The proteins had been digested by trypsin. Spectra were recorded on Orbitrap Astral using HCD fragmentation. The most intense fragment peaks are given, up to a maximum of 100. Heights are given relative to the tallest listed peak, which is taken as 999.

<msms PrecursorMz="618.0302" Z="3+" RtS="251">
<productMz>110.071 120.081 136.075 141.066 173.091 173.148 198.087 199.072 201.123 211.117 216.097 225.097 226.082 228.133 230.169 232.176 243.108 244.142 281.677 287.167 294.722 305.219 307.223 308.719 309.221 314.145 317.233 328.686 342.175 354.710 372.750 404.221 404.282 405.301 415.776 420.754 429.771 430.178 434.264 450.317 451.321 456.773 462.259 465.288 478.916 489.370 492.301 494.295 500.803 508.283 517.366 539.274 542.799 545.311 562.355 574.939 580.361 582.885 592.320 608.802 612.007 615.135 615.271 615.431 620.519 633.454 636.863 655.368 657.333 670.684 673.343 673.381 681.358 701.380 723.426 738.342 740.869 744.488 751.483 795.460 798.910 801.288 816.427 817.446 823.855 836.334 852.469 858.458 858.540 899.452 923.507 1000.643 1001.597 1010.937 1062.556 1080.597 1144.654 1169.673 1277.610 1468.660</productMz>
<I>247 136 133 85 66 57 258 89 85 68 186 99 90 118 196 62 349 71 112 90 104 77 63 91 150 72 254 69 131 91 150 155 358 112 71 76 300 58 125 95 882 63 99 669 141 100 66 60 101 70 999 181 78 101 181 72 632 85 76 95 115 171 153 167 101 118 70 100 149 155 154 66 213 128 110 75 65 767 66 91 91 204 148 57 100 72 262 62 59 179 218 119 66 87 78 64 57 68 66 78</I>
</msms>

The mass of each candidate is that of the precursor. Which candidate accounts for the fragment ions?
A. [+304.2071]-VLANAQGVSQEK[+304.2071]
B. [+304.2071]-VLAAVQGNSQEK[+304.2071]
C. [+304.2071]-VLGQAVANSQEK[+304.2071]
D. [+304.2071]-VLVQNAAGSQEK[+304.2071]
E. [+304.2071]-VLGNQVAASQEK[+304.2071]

Best fit: D

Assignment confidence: 0.99
Peak annotations: y1 451.321, y2 580.361, y3^2 354.710, y4 795.460, y5 852.469, y6 923.507, y6^2 462.259, b1 404.282, b2 517.366, b4 744.488, b5 858.540, b9 1144.654, y2-18 562.355, y2-18^2 281.677, a2 489.370, internal-AGS-18 198.087, internal-AGS 216.097, internal-QNA 314.145, internal-VQN 342.175